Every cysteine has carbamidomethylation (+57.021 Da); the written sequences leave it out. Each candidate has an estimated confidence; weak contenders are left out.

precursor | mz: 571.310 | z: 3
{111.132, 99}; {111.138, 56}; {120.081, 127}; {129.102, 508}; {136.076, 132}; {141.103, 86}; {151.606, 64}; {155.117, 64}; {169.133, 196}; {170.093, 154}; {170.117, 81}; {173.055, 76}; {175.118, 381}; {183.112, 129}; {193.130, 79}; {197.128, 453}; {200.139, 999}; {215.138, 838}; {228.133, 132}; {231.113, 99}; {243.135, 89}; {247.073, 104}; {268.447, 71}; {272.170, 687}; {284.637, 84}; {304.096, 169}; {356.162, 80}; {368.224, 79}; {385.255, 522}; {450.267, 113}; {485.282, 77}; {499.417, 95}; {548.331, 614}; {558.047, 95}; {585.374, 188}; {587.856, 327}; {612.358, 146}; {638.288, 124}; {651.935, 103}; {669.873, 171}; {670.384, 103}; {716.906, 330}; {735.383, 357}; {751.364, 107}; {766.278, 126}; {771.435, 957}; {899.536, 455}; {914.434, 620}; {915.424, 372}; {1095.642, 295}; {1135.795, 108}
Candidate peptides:
#1 EIMDGAPVKGESIPIR - good, 90%
Elemental formula: C74H126N20O24S
Protein match: Vacuolar protein sorting-associated protein 26A (VPS26A, O75436)
Position in protein: 234-249
Organism: Homo sapiens
Precursor neutral mass: 1710.908 Da
Peak identities:
| m/z | ion |
|---|---|
| 169.133 | int. PV-CO |
| 173.055 | int. DG |
| 175.118 | y(1)+ |
| 193.130 | y(3)++ |
| 197.128 | int. PV |
| 215.138 | a(2)+ |
| 243.135 | b(2)+ |
| 247.073 | int. MD |
| 304.096 | int. MDG |
| 356.162 | b(3)-H2O+ |
| 368.224 | y(3)-NH3+ |
| 385.255 | y(3)+ |
| 450.267 | y(8)++ |
| 548.331 | y(10)++ |
| 585.374 | y(5)+ |
| 612.358 | y(12)++ |
| 669.873 | y(13)++ |
| 735.383 | y(14)++ |
| 771.435 | y(7)+ |
| 899.536 | y(8)+ |
| 1095.642 | y(10)+ |

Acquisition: The sample comes from Homo sapiens. Fragmentation | HCD.